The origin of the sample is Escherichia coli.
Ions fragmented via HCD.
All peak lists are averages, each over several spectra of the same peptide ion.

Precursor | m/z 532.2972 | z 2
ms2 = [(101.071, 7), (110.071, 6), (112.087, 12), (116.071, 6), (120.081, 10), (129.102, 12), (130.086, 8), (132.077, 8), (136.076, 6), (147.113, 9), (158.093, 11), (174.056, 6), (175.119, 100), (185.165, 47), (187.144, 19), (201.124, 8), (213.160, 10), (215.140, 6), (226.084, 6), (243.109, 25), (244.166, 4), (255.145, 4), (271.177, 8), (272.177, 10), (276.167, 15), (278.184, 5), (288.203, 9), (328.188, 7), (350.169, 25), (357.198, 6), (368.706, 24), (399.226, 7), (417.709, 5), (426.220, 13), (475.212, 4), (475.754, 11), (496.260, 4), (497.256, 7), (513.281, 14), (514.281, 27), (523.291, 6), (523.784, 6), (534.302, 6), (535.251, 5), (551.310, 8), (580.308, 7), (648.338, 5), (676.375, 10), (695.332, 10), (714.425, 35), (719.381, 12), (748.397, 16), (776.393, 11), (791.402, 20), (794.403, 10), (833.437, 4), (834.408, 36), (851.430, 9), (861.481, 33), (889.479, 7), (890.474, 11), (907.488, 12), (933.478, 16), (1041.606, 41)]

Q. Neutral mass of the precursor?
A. The calculation (m/z − 1.00728) × 2 returns 1062.580 Da.

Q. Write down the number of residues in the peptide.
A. It contains 9 residues.

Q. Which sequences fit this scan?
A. LVDAINQLR, carrying a sodium ion in place of a proton (+21.982 Da) at an undetermined site, probability 99%

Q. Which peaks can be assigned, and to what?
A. 101.071 (imm(Q)), 112.087 (imm(R-NH3)), 158.093 (y1-NH3), 175.119 (y1), 185.165 (a2), 213.160 (b2), 243.109 (int. NQ), 271.177 (y2-NH3), 288.203 (y2), 350.169 (b3), 417.709 (y7-NH3++), 426.220 (y7++), 475.754 (y8++), 513.281 (y4-NH3), 523.291 (prec-H2O++), 523.784 (prec-NH3++), 648.338 (b6), 714.425 (y6), 748.397 (a7), 776.393 (b7), 834.408 (y7-NH3), 851.430 (y7), 861.481 (a8), 889.479 (b8), 933.478 (y8-NH3)

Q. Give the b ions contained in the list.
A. b2, b3, b6, b7 and b8.

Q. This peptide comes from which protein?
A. Aspartate ammonia-lyase (aspA, P0AC38), residues 163 to 171.

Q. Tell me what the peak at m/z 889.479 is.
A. The signal at m/z 889.479 corresponds to b8, namely the first 8 residues (LVDAINQL), charge 1+.